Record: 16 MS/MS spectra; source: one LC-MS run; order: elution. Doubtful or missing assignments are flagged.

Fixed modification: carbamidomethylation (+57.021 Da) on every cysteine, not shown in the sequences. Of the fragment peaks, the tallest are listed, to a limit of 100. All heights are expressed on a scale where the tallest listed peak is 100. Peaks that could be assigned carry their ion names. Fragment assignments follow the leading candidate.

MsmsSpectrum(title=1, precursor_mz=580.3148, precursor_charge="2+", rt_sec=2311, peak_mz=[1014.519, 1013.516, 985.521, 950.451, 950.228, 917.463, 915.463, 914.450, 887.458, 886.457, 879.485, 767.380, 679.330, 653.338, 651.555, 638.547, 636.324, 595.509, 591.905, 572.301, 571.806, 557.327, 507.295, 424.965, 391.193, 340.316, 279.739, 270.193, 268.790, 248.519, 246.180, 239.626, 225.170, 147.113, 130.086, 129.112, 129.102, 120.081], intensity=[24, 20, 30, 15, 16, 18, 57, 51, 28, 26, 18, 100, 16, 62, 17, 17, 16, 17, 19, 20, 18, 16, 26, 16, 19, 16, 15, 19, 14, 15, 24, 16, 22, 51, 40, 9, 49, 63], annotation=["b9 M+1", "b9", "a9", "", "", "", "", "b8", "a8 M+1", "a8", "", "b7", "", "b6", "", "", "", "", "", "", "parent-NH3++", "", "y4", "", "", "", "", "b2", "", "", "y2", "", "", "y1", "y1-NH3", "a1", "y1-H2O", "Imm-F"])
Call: RIPGNN[Deamidated]NFVK
Certainty: 0.95

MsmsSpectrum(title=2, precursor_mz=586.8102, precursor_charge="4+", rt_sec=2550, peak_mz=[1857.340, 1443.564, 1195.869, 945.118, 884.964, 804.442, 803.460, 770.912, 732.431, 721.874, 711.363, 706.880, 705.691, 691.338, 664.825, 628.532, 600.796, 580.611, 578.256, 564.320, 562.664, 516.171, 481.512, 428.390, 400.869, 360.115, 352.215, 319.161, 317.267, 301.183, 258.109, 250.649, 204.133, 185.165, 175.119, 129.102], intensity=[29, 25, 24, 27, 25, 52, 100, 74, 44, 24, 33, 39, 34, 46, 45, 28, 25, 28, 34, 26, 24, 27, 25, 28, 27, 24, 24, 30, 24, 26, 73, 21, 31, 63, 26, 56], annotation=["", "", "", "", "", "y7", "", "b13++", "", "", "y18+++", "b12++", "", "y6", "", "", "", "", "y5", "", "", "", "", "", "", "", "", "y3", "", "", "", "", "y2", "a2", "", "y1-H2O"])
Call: LVHSRPLSQHQEQILQMN[Deamidated]GK
Certainty: 0.90

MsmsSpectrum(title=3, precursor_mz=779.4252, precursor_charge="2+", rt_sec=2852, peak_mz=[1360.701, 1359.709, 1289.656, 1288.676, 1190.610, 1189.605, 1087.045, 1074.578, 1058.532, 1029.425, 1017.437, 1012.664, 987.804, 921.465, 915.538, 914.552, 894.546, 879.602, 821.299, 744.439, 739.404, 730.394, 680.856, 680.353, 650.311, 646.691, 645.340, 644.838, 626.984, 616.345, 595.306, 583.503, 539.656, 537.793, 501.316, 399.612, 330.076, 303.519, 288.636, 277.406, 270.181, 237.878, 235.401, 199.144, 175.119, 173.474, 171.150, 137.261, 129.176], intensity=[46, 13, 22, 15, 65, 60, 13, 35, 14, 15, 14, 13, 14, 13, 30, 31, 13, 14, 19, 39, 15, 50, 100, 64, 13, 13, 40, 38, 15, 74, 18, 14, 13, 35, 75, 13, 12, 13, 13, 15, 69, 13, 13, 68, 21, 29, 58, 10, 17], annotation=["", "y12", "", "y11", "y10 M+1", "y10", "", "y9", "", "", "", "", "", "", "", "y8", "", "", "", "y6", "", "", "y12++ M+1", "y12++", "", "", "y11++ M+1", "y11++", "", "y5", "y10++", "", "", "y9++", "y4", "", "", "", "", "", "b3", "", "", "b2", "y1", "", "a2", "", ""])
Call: VVAVDCGIKN[Deamidated]NVIR
Certainty: 0.98

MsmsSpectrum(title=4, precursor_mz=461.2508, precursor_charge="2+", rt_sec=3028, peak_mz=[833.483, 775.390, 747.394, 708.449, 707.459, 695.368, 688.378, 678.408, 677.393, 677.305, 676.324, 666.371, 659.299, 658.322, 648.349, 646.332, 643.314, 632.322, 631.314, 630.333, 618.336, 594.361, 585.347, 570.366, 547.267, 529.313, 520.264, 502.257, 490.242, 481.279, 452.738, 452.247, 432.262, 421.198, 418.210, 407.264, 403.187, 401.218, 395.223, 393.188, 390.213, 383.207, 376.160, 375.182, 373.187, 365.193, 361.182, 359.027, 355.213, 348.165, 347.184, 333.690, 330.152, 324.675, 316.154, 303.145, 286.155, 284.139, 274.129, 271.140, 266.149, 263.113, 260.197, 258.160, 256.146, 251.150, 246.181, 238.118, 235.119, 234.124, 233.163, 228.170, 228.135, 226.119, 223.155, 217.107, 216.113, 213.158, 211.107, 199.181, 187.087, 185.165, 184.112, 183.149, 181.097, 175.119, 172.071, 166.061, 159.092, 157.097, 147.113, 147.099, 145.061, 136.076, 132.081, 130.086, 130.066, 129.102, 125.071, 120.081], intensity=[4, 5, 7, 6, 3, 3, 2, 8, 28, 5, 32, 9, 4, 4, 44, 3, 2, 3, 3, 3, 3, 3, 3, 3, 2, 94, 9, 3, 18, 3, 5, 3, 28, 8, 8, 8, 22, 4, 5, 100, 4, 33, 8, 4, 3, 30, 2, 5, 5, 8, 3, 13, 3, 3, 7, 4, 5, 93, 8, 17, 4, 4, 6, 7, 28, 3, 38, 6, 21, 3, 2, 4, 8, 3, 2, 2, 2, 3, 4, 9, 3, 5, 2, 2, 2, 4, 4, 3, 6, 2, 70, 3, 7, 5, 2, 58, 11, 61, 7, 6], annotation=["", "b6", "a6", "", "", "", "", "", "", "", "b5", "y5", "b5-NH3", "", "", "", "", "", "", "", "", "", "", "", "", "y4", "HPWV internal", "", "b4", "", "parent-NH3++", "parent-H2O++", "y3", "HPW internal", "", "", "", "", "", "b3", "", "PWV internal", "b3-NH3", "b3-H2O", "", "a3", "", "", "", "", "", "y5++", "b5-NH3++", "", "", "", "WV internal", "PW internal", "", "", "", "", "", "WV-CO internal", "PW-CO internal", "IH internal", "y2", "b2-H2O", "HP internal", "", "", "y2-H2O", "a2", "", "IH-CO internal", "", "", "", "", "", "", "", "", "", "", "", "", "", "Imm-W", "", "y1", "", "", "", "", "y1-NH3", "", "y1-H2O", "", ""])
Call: [Formyl]-NIHPWVK
Certainty: 0.85

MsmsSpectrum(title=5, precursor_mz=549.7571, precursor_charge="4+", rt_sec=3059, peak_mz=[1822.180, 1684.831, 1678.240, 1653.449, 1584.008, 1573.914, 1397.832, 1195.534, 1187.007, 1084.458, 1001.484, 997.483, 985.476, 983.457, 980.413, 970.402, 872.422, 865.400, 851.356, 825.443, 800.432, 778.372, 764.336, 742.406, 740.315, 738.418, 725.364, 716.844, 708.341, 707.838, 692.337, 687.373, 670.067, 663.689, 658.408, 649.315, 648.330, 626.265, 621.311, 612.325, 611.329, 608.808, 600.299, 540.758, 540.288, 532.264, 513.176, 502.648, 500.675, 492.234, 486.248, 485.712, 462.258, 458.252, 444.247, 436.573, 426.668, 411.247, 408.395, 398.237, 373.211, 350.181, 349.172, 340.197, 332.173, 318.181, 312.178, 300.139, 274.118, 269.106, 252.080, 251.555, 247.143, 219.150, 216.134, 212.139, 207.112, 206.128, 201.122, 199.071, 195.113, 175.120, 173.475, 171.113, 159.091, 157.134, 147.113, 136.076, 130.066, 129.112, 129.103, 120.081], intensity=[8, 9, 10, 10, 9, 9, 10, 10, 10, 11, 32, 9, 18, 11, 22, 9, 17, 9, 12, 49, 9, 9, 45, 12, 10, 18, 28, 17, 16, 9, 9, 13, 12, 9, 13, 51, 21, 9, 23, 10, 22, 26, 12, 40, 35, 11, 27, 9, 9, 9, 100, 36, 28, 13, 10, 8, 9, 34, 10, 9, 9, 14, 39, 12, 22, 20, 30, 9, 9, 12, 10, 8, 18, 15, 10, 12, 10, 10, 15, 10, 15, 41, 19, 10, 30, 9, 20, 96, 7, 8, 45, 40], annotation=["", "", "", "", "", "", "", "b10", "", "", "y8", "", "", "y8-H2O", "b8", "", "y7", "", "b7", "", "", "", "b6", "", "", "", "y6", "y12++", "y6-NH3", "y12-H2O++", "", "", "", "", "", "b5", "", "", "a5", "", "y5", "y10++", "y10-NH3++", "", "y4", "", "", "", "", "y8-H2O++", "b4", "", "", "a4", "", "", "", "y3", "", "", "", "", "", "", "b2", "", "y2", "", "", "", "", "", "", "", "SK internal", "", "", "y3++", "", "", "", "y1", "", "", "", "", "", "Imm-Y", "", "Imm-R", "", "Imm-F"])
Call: [Formyl]-RFPGYDSESKEFNAEVHR
Certainty: 0.80

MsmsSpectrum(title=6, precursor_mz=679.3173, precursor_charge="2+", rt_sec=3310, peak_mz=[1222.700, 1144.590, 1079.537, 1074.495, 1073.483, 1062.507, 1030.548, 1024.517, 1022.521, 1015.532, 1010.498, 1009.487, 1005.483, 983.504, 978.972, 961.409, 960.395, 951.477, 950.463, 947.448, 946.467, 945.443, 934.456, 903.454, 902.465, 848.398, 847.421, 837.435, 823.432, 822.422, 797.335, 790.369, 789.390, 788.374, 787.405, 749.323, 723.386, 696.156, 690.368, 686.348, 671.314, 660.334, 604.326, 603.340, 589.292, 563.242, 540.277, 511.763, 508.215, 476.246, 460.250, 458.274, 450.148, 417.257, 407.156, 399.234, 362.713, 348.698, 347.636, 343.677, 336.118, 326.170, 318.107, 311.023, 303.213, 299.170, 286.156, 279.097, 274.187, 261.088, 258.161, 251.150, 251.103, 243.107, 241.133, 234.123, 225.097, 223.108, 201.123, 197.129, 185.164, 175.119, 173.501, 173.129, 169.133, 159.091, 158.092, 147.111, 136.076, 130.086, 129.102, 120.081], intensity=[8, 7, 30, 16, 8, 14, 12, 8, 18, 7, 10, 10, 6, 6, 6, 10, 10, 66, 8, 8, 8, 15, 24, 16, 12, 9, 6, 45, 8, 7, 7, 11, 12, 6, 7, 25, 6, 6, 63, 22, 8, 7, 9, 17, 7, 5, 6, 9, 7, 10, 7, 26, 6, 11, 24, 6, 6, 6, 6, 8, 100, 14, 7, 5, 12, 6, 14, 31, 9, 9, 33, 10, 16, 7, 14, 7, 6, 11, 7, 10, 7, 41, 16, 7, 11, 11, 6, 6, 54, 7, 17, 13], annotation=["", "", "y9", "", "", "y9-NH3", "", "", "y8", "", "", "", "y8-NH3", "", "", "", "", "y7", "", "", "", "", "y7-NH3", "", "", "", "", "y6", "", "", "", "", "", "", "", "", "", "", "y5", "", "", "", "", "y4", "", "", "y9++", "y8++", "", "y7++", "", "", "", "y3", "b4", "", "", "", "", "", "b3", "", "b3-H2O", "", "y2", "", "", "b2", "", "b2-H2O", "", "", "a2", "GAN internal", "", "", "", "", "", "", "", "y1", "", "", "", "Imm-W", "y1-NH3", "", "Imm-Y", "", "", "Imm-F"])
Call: [Formyl]-SYGANFSWNKR
Certainty: 0.85

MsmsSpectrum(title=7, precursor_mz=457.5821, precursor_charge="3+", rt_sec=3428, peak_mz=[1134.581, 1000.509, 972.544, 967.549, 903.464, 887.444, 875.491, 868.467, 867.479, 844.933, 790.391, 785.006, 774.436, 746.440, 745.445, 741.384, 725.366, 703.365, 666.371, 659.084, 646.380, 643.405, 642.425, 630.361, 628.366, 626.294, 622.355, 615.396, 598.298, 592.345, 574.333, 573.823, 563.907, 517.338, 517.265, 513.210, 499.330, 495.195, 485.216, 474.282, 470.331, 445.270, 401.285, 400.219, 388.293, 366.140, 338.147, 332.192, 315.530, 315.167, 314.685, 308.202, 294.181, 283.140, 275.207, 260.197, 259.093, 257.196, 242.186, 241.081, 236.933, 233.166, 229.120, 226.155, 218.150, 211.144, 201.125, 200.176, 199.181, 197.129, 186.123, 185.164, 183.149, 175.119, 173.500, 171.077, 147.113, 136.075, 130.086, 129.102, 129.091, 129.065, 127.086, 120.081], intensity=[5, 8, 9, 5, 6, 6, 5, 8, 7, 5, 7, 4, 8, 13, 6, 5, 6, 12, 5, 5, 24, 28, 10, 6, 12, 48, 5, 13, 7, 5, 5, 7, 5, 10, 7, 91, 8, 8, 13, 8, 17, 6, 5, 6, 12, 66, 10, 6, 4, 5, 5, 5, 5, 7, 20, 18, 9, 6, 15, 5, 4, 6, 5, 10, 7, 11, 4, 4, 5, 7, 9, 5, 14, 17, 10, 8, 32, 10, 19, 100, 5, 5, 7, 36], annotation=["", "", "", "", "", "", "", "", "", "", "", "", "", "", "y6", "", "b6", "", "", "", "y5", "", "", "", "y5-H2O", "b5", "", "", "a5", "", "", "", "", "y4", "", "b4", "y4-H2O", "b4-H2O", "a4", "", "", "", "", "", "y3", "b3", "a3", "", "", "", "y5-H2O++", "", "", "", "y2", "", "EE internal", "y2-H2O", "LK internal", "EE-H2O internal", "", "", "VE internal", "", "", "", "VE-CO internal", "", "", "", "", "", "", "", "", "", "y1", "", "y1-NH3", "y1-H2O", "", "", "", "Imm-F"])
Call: [Formyl]-EAHFLVEELKK
Certainty: 0.90

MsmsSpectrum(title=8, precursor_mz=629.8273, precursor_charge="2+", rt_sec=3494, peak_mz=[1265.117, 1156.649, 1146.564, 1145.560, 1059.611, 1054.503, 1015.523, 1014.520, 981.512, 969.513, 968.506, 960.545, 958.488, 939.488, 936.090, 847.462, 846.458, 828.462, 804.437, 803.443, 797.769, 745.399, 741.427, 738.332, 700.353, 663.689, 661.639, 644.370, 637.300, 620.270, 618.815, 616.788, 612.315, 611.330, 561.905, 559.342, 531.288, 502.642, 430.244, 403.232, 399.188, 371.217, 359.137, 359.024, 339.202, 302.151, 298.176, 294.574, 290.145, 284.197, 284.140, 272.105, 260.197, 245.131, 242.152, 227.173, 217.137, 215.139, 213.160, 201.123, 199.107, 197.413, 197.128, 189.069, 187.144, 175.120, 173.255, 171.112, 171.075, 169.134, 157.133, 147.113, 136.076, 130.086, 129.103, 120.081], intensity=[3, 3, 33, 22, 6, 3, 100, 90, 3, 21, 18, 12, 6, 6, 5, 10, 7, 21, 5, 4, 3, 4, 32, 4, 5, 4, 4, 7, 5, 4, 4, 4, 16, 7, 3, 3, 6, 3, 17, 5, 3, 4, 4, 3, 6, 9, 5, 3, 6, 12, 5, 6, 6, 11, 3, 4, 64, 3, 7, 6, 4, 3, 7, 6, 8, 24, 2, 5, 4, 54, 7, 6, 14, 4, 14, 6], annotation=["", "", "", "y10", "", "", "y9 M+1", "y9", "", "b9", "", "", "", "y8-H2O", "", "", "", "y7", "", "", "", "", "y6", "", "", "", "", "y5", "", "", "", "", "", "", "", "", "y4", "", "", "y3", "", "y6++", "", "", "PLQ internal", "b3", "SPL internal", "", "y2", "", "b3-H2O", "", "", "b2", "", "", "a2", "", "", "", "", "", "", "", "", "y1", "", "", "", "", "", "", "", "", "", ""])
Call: IMGT[Formyl]SPLQIDR
Certainty: 0.90

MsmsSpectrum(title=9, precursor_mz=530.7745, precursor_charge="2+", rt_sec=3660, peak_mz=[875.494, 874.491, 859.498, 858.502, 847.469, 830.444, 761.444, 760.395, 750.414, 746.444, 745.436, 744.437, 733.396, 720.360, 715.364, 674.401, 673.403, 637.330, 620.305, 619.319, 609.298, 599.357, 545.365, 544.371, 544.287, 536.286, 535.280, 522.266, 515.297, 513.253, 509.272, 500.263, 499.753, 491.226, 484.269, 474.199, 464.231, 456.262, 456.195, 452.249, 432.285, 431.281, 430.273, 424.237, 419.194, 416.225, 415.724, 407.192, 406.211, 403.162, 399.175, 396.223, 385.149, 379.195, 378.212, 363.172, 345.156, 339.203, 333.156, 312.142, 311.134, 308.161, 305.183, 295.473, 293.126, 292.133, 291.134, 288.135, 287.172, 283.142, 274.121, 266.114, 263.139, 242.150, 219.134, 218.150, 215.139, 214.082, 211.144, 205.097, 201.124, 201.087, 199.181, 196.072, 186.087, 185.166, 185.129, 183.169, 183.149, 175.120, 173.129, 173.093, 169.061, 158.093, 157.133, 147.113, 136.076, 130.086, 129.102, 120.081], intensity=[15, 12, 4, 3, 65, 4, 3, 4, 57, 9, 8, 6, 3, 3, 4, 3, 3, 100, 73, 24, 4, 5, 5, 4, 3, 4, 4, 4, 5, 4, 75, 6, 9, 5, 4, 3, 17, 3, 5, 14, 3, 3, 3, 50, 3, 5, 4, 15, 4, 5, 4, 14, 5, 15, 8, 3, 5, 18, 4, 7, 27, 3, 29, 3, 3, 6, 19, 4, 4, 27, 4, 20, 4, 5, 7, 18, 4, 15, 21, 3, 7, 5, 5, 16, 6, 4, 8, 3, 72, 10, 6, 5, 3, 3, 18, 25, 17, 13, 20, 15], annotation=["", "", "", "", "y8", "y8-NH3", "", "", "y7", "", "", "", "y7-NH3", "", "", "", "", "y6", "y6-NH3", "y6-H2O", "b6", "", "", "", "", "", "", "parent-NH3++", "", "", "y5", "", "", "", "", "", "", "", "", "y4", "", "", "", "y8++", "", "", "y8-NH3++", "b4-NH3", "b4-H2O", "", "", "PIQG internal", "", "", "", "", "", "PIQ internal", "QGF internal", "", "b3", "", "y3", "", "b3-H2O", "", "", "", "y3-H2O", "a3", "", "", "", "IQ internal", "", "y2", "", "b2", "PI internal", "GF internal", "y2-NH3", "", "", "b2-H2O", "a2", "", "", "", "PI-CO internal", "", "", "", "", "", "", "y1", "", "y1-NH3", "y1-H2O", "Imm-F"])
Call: [Formyl]-ANPIQGFSAK
Certainty: 0.85

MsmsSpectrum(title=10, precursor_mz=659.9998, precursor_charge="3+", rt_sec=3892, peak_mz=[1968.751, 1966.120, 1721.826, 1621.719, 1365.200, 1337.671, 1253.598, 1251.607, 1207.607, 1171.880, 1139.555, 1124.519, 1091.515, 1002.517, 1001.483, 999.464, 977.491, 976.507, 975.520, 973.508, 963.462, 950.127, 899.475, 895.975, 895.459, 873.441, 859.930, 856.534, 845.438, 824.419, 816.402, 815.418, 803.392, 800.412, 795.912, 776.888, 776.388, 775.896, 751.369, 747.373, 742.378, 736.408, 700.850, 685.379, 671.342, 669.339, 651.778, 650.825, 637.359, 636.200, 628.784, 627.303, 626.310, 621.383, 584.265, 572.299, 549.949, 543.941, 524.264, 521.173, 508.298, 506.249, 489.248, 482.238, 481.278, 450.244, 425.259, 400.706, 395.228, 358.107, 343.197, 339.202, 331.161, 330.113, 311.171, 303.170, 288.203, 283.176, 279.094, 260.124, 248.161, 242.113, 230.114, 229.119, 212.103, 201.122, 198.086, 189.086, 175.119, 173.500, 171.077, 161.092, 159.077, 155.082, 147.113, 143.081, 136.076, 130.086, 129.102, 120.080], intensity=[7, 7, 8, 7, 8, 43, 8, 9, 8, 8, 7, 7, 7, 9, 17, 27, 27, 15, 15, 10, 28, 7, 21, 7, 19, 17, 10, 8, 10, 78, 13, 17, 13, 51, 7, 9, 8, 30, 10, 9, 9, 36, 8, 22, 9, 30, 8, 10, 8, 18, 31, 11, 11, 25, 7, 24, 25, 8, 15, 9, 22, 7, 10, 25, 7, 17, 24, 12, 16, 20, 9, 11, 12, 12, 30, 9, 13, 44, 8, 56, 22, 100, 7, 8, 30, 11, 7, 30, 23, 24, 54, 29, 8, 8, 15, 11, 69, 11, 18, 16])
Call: unknown

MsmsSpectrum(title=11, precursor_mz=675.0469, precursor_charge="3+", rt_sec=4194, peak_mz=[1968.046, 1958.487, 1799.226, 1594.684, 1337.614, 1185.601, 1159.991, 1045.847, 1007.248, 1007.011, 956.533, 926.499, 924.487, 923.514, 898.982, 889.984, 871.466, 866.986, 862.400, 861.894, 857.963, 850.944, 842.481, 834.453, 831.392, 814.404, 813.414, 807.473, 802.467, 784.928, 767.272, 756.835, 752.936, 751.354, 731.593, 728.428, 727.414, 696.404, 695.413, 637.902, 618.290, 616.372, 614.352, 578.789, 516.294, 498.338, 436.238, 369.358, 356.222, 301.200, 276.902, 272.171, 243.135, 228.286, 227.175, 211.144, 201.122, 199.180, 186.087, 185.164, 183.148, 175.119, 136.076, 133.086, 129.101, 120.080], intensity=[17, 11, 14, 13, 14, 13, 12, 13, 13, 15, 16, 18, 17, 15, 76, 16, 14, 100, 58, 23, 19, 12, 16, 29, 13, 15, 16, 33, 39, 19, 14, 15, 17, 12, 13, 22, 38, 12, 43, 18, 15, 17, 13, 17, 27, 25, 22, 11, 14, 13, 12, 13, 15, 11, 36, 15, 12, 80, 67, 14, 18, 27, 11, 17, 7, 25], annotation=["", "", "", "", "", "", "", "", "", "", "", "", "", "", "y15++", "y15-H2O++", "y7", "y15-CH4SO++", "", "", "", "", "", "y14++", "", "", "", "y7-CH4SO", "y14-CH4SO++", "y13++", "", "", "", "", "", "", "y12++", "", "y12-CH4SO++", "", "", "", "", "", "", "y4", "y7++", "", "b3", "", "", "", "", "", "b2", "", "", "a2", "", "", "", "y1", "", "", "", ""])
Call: LLEVDN[Deamidated]RVVLPM[Oxidation]ELPIR
Certainty: 0.85

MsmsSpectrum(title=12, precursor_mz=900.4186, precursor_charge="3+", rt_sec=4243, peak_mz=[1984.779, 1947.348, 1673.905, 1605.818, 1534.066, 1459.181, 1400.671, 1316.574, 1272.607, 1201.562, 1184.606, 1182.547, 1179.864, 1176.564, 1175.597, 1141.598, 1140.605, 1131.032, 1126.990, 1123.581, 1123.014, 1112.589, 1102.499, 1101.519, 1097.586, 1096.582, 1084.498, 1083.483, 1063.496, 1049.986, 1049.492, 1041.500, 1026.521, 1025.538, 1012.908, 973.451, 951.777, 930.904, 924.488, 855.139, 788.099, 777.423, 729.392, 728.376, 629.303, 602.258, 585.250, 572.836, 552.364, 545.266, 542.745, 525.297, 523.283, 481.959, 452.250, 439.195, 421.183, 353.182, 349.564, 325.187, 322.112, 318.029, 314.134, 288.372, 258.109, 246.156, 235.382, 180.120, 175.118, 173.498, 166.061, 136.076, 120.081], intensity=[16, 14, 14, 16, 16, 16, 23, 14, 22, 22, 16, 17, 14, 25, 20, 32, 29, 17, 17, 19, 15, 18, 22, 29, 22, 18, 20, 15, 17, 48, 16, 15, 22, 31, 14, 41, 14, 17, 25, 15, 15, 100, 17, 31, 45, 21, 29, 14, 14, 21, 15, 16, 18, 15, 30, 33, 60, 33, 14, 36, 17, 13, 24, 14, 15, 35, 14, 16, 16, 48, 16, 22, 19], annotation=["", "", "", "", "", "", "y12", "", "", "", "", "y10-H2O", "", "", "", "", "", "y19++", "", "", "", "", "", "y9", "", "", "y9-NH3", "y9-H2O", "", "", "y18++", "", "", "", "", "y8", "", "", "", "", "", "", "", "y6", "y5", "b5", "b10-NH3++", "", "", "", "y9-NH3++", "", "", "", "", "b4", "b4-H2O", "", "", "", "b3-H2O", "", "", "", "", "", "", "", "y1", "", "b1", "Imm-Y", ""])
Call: [Formyl]-HSSVYPTQEELEAVQNMVSHTER
Certainty: 0.40

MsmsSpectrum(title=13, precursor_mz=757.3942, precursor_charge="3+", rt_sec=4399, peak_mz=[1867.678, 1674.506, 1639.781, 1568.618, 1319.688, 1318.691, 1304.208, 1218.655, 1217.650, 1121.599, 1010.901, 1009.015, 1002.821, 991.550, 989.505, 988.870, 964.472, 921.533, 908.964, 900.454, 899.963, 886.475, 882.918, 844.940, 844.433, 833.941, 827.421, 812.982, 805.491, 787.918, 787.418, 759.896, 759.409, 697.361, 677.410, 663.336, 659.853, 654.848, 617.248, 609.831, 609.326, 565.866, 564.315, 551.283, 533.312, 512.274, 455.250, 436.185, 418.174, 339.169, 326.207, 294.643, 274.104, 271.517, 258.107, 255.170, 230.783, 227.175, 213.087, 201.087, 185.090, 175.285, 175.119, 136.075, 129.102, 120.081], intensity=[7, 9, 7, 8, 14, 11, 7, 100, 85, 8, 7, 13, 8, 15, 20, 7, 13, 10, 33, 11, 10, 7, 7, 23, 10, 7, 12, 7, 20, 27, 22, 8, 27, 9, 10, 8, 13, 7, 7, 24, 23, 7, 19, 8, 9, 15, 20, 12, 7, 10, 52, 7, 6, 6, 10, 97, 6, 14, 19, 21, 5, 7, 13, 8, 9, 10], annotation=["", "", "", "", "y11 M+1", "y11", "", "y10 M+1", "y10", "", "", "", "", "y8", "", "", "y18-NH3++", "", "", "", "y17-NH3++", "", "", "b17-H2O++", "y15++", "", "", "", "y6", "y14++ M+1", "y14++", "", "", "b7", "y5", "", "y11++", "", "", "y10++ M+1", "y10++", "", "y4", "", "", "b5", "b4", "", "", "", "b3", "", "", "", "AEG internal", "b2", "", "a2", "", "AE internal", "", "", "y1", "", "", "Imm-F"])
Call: [Formyl]-IIAEGANGPTTPEADKIFLER
Certainty: 0.90

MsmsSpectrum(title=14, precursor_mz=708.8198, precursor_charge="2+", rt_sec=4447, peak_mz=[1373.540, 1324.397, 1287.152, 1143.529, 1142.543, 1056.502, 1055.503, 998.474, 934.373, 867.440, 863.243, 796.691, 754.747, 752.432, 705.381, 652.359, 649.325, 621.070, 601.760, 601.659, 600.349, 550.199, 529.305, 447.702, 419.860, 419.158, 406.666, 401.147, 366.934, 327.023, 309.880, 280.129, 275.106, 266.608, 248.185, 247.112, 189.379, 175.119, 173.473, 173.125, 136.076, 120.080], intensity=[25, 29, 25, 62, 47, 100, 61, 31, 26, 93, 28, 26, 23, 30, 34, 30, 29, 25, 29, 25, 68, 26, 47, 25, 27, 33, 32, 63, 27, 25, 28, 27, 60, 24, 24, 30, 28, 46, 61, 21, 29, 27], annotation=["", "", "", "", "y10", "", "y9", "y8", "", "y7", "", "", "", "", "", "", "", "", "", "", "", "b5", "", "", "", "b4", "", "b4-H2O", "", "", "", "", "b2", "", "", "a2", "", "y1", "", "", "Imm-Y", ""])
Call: [Formyl]-M[Oxidation]VSGMYMGELVR
Certainty: 0.35

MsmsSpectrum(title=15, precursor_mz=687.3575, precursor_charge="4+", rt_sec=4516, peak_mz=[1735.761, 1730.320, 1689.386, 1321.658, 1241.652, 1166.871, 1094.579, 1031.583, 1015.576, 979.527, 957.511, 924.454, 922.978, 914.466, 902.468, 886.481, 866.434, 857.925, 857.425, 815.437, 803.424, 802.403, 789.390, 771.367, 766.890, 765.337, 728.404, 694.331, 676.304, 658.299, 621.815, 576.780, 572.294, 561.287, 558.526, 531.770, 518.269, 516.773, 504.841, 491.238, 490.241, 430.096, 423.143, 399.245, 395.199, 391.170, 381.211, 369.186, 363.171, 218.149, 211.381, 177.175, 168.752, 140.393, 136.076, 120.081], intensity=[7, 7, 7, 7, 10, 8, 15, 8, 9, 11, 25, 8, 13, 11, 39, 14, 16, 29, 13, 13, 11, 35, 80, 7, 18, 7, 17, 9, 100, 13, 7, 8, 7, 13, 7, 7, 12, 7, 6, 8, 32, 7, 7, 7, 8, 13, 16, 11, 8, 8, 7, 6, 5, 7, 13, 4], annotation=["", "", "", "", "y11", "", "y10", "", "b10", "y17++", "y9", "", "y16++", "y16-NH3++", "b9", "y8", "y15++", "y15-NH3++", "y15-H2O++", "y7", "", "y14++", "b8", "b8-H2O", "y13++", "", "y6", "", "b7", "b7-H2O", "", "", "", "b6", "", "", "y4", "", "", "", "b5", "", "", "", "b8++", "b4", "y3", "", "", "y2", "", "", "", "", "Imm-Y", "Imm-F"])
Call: [Formyl]-HGPAVADLLLQAYQFHAASPLHYAK
Certainty: 0.85

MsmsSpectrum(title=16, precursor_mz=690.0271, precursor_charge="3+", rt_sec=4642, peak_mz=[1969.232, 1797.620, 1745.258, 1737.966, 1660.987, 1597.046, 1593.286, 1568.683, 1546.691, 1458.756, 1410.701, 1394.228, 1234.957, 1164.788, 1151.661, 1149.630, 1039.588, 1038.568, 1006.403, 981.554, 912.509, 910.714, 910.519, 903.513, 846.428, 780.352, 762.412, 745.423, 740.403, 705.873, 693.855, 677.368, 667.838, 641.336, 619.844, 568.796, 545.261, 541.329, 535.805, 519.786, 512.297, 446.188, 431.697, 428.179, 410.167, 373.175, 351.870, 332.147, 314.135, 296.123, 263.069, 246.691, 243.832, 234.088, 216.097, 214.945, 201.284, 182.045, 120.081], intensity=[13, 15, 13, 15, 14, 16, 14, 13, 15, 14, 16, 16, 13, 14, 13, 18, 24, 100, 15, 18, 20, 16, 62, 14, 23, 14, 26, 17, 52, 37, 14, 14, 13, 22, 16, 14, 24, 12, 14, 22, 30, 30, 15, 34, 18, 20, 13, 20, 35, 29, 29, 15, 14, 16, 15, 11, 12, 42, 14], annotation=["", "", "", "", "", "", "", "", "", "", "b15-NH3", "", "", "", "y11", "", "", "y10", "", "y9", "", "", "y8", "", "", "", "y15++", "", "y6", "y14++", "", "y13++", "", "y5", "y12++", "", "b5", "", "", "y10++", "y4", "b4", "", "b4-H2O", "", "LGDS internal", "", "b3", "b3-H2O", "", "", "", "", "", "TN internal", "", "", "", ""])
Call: [Formyl]-TTTNVLGDSLGAGIVEHLSR
Certainty: 0.85

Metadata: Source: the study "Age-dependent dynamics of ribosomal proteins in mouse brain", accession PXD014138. The sample comes from Mus musculus. Recorded for this sample: strain: CD-1 IGS. Digested with trypsin. Instrument used: Orbitrap Fusion.